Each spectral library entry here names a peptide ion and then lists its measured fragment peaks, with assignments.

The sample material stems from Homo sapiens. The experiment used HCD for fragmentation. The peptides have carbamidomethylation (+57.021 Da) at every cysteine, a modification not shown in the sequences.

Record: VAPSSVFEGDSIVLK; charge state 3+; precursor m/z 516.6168
'120.081','999' "imm(F)"
'129.103','103' "y1-H2O+"
'130.087','89' "y1-NH3+"
'143.118','219' "a2+"
'147.113','144' "y1+"
'157.097','60' "internal-PS-CO"
'167.082','59' "internal-PS-H2O"
'171.113','119' "b2+"
'173.128','34' "internal-SI-CO"
'185.092','110' "internal-PS"
'185.165','31' "internal-IV-CO"
'186.092','46'
'187.144','50'
'201.124','40' "internal-SI"
'213.160','27' "internal-IV"
'236.103','130'
'242.186','31' "y2-H2O+"
'249.124','144' "internal-FE-CO"
'254.114','259' "internal-PSS-H2O"
'256.130','62' "internal-APS"
'260.197','167' "y2+"
'268.166','65' "b3+"
'272.124','89' "internal-PSS"
'277.119','119' "internal-FE"
'282.181','27' "internal-SIV-H2O"
'300.193','41' "internal-SIV"
'316.159','29'
'325.187','79'
'327.166','42'
'339.204','75'
'343.199','76'
'353.183','187'
'355.159','51'
'359.266','179' "y3+"
'371.118','32'
'371.193','105' "internal-PSSV"
'373.169','35' "internal-GDSI"
'396.224','34'
'406.211','36'
'424.219','84' "b5-H2O+"
'438.199','51'
'442.228','44' "b5+"
'444.245','30'
'454.229','29'
'466.194','63'
'472.241','51'
'472.347','55' "y4+"
'484.203','29'
'486.264','27'
'490.266','33'
'495.289','32'
'513.302','29' "a6+"
'518.261','36' "internal-PSSVF"
'523.289','124' "b6-H2O+"
'541.302','84' "b6+"
'559.384','149' "y5+"
'560.380','39'
'583.273','42'
'674.411','58' "y6+"
'726.440','41'
'731.430','358' "y7+"
'842.464','74' "y8-H2O+"
'860.473','102' "y8+"
'1007.539','59' "y9+"
Match probability: 0.99

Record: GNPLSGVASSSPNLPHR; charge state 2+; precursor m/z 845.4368
'110.071','62' "imm(H)"
'129.065','34'
'129.102','42' "internal-GV-CO"
'136.075','55'
'139.087','47'
'155.082','37'
'157.061','35'
'157.097','70' "internal-GV"
'158.092','41' "y1-NH3+"
'167.081','95' "internal-SP-H2O"
'169.096','38'
'172.071','71' "b2+"
'175.119','225' "y1+"
'179.707','34'
'183.149','250' "internal-PL-CO"
'185.092','63' "internal-SP"
'193.382','34'
'211.144','151' "internal-PL"
'212.103','74' "internal-NP"
'224.103','44'
'235.119','193' "internal-PH"
'269.124','80' "b3+"
'280.165','87' "internal-PLS-H2O"
'298.176','178' "internal-PLS"
'337.187','68'
'346.177','45'
'354.216','43'
'355.200','66' "internal-PLSG"
'392.204','63' "y3-NH3+"
'409.230','444' "y3+"
'426.271','62'
'440.261','338'
'442.692','40'
'452.216','55' "b5-NH3+"
'462.179','46'
'500.212','50'
'504.191','47'
'621.725','52'
'651.338','52'
'674.011','70'
'721.356','99'
'721.692','251'
'728.684','66'
'729.023','49'
'733.412','415' "y6+"
'736.336','59'
'759.911','175' "y15++"
'794.073','48'
'820.442','232' "y7+"
'862.401','173'
'907.470','278' "y8+"
'919.457','77'
'994.509','705' "y9+"
'1014.458','62'
'1065.546','999' "y10+"
'1081.537','374'
'1082.028','540'
'1092.533','430'
'1158.796','94'
'1164.612','170' "y11+"
'1221.636','464' "y12+"
'1308.672','567' "y13+"
'1319.598','90'
'1636.144','57'
Match probability: 0.99

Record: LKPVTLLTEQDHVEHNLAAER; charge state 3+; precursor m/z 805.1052
'110.072','38' "imm(H)"
'129.103','999'
'169.135','355' "internal-PV-CO"
'175.120','141' "y1+"
'187.146','62' "internal-TL-CO"
'197.130','187' "internal-PV"
'197.166','78'
'201.125','35' "internal-VT"
'215.141','76' "internal-TL"
'225.161','30' "b2-NH3+"
'237.136','24' "internal-HV"
'242.188','112' "b2+"
'254.151','51'
'280.168','162' "y5++"
'298.178','210' "internal-PVT"
'304.163','41' "y2+"
'328.226','25' "internal-TLL"
'353.221','43'
'365.257','39'
'367.236','26'
'375.201','87' "y3+"
'383.268','66' "b7++"
'393.252','130'
'411.263','161' "internal-PVTL"
'446.238','132' "y4+"
'474.185','26' "internal-TEQD"
'496.353','43'
'506.339','35'
'524.349','62' "internal-PVTLL"
'559.325','100' "y5+"
'588.304','65' "y10++"
'607.385','29'
'611.243','25'
'673.367','213' "y6+"
'701.341','26' "y12-NH3++"
'710.316','31'
'765.364','38' "y13-H2O++"
'810.427','298' "y7+"
'824.894','109' "y14++"
'872.430','24' "y15-H2O++"
'881.433','83' "y15++"
'921.455','33' "y8-H2O+"
'937.979','52' "y16++"
'938.478','86' "y16++ isotope"
'939.471','397' "y8+"
'979.505','42' "y17-H2O++"
'988.502','159' "y17++"
'997.528','46'
'1037.536','27'
'1038.539','207' "y9+"
'1077.561','35' "y19-H2O++"
'1078.058','54' "y19-NH3++"
'1086.565','165' "y19++"
'1134.586','52'
'1166.587','25'
'1175.601','257' "y10+"
'1233.661','35'
'1290.629','74' "y11+"
'1362.688','25'
'1363.709','25'
'1418.681','40' "y12+"
'1547.724','25' "y13+"
'1548.725','28' "y13+ isotope"
'1648.788','49' "y14+"
Match probability: 0.99

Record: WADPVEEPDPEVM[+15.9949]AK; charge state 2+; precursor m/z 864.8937
'101.071','151'
'129.102','54' "y1-H2O+"
'130.065','153'
'136.076','121'
'137.117','49'
'147.113','60' "y1+"
'155.127','54'
'159.092','467' "imm(W)"
'169.134','323' "internal-PV-CO"
'186.087','56'
'197.128','239' "internal-PV"
'213.087','138' "internal-DP"
'230.110','48'
'230.131','77' "a2+"
'241.080','55'
'245.111','47'
'258.126','45' "b2+"
'270.153','151'
'283.140','60'
'312.156','149' "internal-DPV"
'326.172','262' "internal-PVE"
'338.114','153'
'356.123','361'
'365.186','226' "y3+"
'369.139','265'
'373.151','249' "b3+"
'386.167','58'
'441.196','126' "internal-DPVE"
'455.214','265' "internal-PVEE"
'464.250','53' "y4+"
'470.201','45' "b4+"
'523.213','56'
'569.271','121' "b5+"
'570.244','183'
'626.348','114' "y6-CH4SO+"
'633.292','52'
'646.821','107' "y12-CH4SO++"
'678.822','412' "y12++"
'690.350','677' "y6+"
'698.311','185' "b6+"
'717.377','285'
'717.882','453'
'736.837','51'
'827.357','259' "b7+"
'831.436','49'
'833.409','54'
'838.432','263' "y8-CH4SO+"
'858.747','56'
'902.432','999' "y8+"
'1013.450','110' "y9-H2O+"
'1031.478','251' "y9+"
'1032.468','55'
'1040.421','57'
'1083.530','57'
'1142.493','57' "y10-H2O+"
'1160.513','303' "y10+"
'1237.609','105'
'1259.578','54' "y11+"
'1279.625','46'
'1292.636','62' "y12-CH4SO+"
'1356.649','256' "y12+"
'1433.752','373'
'1435.727','131'
'1471.658','99' "y13+"
Match probability: 0.99